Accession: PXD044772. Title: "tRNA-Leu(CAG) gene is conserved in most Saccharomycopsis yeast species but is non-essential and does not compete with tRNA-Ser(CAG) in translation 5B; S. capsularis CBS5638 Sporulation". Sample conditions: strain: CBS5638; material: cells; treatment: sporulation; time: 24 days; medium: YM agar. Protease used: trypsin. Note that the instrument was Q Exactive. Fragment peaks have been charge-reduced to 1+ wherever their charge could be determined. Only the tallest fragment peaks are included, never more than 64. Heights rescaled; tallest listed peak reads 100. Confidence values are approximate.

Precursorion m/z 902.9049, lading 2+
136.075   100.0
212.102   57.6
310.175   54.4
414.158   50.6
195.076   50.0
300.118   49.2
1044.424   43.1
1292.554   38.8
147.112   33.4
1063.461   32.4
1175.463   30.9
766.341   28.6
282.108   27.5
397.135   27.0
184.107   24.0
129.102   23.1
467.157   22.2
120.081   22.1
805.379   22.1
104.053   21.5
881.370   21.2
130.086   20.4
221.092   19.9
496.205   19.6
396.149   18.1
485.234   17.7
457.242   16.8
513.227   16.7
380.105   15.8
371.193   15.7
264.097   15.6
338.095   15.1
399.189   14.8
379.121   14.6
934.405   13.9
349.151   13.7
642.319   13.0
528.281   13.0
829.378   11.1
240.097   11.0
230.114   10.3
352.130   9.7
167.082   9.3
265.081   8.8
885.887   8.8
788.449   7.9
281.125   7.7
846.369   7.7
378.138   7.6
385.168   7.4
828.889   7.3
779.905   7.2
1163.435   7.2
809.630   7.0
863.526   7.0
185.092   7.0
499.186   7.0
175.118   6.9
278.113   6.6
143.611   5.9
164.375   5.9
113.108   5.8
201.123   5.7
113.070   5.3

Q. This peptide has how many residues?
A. Number of residues: 15.

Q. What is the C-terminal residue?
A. Lysine, written K.

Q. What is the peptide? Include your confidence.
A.
#1 NPSEVTQDEYNAFYK	0.99

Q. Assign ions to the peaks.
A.
147.112	y1+
310.175	y2+
457.242	y3+
528.281	y4+
642.319	y5+
805.379	y6+
212.102	b2+
129.102	y1-H2O+
130.086	y1-NH3+
195.076	b2-NH3+
281.125	b3-H2O+
282.108	b3-NH3+
184.107	a2+
349.151	int YNA
120.081	immonium F
136.075	immonium Y

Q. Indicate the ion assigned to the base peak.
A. m/z: 136.075 | Ion: immonium Y | Description: the immonium ion of tyrosine